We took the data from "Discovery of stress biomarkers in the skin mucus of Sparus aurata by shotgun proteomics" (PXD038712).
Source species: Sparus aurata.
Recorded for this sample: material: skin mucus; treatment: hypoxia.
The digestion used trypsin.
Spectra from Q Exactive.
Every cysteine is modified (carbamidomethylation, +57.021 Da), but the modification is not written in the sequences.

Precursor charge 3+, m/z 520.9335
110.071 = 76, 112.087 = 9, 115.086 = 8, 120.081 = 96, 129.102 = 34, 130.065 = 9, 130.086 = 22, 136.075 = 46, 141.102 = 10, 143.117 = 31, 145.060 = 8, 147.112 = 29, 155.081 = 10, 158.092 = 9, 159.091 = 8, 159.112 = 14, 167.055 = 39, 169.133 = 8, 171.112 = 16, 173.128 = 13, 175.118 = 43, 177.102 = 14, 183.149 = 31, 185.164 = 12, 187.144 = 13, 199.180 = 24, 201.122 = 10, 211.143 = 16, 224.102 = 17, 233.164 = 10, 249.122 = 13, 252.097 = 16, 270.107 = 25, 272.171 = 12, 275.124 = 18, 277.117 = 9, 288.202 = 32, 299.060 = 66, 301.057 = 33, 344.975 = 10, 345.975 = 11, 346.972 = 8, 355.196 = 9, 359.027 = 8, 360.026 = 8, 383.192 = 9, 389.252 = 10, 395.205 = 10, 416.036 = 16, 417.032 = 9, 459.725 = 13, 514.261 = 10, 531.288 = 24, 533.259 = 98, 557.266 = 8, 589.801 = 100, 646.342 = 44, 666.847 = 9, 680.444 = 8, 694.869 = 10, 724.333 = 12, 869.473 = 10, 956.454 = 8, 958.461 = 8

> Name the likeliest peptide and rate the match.
* DGPLIFEETMRPR | 0.99

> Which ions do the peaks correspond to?
- 175.118: y_1
- 272.171: y_2
- 395.205: y_6++
- 459.725: y_7++
- 533.259: y_8++
- 589.801: y_9++
- 646.342: y_10++
- 694.869: y_11++
- 270.107: b_3
- 383.192: b_4
- 158.092: y_1-NH3
- 252.097: b_3-H2O
- 145.060: a_2
- 355.196: a_4
- 112.087: immonium R-NH3
- 120.081: immonium F

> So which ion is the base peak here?
At m/z 589.801 the ion is y_9++, which denotes the last 9 residues (IFEETMRPR), charge 2+.

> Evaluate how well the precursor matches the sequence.
Error +1.3 ppm vs. calculated m/z 520.9328.